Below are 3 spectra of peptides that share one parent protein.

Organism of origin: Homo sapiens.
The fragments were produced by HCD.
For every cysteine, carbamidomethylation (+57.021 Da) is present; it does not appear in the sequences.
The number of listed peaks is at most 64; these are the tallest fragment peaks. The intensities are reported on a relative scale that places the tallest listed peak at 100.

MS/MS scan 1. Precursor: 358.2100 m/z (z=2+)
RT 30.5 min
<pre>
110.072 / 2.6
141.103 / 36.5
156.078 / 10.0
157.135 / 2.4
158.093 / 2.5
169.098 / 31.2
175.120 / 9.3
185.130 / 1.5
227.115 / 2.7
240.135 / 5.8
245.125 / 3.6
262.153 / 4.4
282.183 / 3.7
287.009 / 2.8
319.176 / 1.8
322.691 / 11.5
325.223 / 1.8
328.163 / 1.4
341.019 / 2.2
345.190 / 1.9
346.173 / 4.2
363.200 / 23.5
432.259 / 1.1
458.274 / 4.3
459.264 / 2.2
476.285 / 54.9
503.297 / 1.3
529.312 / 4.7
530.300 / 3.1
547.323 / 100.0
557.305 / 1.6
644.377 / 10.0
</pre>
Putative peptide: APALTSR (99%)
Annotation: 141.103 a2 | 157.135 internal AL-CO | 158.093 y1-NH3 | 169.098 b2 | 175.120 y1 | 185.130 internal AL | 240.135 b3 | 245.125 y2-NH3 | 262.153 y2 | 282.183 internal PAL | 322.691 y6²⁺ | 345.190 y3-H2O | 346.173 y3-NH3 | 363.200 y3 | 458.274 y4-H2O | 476.285 y4 | 529.312 y5-H2O | 530.300 y5-NH3 | 547.323 y5 | 644.377 y6

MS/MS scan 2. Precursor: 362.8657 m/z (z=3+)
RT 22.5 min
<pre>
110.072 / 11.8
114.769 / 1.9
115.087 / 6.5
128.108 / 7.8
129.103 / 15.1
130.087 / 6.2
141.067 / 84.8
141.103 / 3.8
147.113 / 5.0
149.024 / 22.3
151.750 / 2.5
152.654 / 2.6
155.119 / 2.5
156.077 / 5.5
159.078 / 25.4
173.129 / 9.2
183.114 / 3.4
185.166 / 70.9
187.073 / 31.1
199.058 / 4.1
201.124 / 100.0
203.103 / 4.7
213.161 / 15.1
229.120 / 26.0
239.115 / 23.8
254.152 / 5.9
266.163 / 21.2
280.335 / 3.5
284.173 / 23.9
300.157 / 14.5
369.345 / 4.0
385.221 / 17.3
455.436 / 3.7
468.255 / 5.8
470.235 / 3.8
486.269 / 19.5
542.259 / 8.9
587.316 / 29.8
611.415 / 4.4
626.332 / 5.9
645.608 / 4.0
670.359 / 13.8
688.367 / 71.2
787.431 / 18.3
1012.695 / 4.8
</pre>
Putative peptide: ADIVTTTTHK (99%)
Annotation: 110.072 immonium H | 129.103 y1-H2O | 130.087 y1-NH3 | 147.113 y1 | 159.078 a2 | 187.073 b2 | 266.163 y2-H2O | 284.173 y2 | 300.157 b3 | 385.221 y3 | 468.255 y4-H2O | 486.269 y4 | 587.316 y5 | 670.359 y6-H2O | 688.367 y6 | 787.431 y7

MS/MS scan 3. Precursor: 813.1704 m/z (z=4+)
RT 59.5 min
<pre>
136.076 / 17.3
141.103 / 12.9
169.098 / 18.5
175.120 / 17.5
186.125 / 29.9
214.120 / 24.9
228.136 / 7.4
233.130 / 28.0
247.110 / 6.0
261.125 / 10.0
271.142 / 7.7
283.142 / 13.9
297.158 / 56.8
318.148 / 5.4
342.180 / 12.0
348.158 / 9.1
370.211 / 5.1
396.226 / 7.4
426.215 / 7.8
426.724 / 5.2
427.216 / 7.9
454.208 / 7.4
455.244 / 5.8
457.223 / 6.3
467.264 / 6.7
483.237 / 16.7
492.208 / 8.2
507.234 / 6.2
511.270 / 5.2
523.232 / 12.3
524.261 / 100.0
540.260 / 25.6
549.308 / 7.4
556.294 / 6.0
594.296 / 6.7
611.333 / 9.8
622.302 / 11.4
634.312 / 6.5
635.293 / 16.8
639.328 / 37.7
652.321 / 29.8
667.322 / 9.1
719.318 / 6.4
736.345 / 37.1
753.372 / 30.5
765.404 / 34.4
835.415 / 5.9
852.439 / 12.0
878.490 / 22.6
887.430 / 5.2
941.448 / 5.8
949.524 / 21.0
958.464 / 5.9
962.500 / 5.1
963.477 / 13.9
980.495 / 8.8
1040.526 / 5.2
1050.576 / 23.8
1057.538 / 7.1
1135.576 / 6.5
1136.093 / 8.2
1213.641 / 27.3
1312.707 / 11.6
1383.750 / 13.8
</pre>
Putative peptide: PAQWGVNVQPYSGSPANLAVYTALLQPHDR (99%)
Annotation: 136.076 immonium Y | 141.103 a2 | 169.098 b2 | 175.120 y1 | 186.125 internal VN-CO | 214.120 internal VN | 228.136 internal VQ | 233.130 internal PY-CO | 261.125 internal PY | 271.142 internal GVN | 283.142 internal PAN | 297.158 b3 | 318.148 y5-NH3²⁺ | 342.180 internal NVQ | 348.158 internal PYS | 370.211 internal GVNV | 396.226 internal PANL | 455.244 a4 | 457.223 internal WGVN | 467.264 internal PANLA | 483.237 b4 | 492.208 internal PYSGS | 507.234 y4-NH3 | 523.232 b5-NH3 | 524.261 y4 | 540.260 b5 | 611.333 a6 | 622.302 b6-NH3 | 634.312 y5-H2O | 635.293 y5-NH3 | 639.328 b6 | 652.321 y5 | 736.345 b7-NH3 | 753.372 b7 | 765.404 y6 | 835.415 b8-NH3 | 852.439 b8 | 878.490 y7 | 949.524 y8 | 963.477 b9-NH3 | 980.495 b9 | 1050.576 y9 | 1213.641 y10 | 1312.707 y11 | 1383.750 y12

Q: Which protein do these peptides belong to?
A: Serine hydroxymethyltransferase, mitochondrial (SHMT2, P34897).

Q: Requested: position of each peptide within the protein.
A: PAQWGVNVQPYSGSPANLAVYTALLQPHDR (131-160), ADIVTTTTHK (271-280), APALTSR (428-434).

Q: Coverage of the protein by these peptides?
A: 47 of 504 residues, which is 9%.